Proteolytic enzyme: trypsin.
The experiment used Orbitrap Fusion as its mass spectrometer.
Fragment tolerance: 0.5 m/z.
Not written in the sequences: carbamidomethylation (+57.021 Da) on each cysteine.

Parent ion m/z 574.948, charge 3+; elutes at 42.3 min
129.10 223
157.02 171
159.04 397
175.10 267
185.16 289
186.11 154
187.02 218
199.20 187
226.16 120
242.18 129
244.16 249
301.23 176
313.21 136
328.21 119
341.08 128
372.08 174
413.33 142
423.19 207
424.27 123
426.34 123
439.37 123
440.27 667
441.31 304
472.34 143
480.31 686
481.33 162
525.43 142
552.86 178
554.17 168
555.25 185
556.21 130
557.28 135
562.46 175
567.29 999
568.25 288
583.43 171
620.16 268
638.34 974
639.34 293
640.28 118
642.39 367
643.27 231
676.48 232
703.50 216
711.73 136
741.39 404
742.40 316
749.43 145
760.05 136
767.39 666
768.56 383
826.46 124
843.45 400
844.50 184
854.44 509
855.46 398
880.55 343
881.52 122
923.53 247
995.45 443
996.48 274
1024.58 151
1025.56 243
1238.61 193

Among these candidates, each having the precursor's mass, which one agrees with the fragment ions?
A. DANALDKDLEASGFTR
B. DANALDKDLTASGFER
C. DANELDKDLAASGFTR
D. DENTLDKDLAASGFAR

A, DANALDKDLEASGFTR.

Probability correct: 0.99
Assigned peaks: a2 159.04, y1 175.10, b2 187.02, b3 301.23, b4 372.08, b8-H2O++ 413.33, y3 423.19, y4 480.31, y4 isotope 481.33, y10++ 562.46, y5 567.29, y5 isotope 568.25, y11++ 620.16, y6 638.34, y6 isotope 639.34, y12++ 676.48, y14-H2O++ 760.05, y7 767.39, y7 isotope 768.56, b8 843.45, b8 isotope 844.50, y8 880.55, y8 isotope 881.52, y9 995.45, y9 isotope 996.48, y11 1238.61